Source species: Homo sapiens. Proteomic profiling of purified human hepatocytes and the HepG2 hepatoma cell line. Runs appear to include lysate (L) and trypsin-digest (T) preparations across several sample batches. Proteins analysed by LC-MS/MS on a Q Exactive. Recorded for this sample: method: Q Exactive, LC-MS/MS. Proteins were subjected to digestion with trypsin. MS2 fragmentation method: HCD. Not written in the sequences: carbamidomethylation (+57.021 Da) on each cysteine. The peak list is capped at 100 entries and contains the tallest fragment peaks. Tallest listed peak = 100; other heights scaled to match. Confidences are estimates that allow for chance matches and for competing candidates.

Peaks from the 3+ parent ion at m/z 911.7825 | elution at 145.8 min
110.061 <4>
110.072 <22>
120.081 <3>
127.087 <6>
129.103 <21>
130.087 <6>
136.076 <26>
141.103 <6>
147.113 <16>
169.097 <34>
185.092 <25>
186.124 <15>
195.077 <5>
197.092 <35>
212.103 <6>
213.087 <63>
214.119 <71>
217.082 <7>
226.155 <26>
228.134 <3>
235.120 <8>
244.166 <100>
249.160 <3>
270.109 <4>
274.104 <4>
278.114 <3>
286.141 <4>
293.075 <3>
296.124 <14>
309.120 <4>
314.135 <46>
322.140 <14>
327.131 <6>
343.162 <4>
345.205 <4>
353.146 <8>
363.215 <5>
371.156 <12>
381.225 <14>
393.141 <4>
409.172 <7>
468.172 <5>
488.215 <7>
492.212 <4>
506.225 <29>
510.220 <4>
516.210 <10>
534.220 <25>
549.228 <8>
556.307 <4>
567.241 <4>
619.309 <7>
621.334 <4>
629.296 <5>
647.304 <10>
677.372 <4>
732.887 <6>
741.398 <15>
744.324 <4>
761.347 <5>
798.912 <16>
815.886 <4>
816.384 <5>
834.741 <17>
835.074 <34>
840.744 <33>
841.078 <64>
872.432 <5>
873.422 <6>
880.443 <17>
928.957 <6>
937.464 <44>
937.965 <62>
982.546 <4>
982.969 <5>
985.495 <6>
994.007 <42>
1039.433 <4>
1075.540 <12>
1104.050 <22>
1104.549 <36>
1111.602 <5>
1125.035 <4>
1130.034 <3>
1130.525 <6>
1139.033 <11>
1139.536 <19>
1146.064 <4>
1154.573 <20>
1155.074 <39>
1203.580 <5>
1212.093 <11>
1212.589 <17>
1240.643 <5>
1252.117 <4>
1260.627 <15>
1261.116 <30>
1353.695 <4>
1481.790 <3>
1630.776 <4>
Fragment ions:
147.113  y1 +K
244.166  y2 +P
381.225  y3 +H
1111.602  y9
556.307  y9²⁺
1240.643  y10 +E
677.372  y11²⁺ +L
1481.790  y12 +Q
741.398  y12²⁺
798.912  y13²⁺ +D
880.443  y14²⁺ +Y
937.464  y15²⁺ +N
994.007  y16²⁺ +I
1075.540  y17²⁺ +Y
1104.050  y18²⁺ +G
1154.573  y19²⁺ +T
1212.093  y20²⁺ +D
840.744  y21³⁺ +P
214.119  b2 +VN
129.103  y1-H2O
130.087  y1-NH3
226.155  y2-H2O
363.215  y3-H2O
732.887  y12-NH3²⁺
928.957  y15-NH3²⁺
985.495  y16-NH3²⁺
1146.064  y19-NH3²⁺
1203.580  y20-NH3²⁺
197.092  b2-NH3
409.172  b4-NH3
510.220  b5-NH3
567.241  b6-NH3
186.124  a2
274.104  int DTG
296.124  int PDT-H2O
314.135  int PDT
322.140  int TGY
327.131  int NPD
371.156  int PDTG
393.141  int NYD
506.225  int INYD
534.220  int PDTGY
647.304  int PDTGYI
110.072  Imm-H
120.081  Imm-F
136.076  Imm-Y
841.078  y21³⁺ iso1
937.965  y15²⁺ iso1
1104.549  y18²⁺ iso1
1155.074  y19²⁺ iso1
1212.589  y20²⁺ iso1
Putative peptide: VNPDTGYINYDQLEENARLFHPK
Confidence: 0.99
Modifications: none; Precursor error: +2.3 ppm; Intensity explained: 70%; Bond coverage: 16 of 22; Protein's organism: Homo sapiens; Neutral mass: 2732.326 Da; Residues whose order the peaks leave open: V1-N2, E15-F20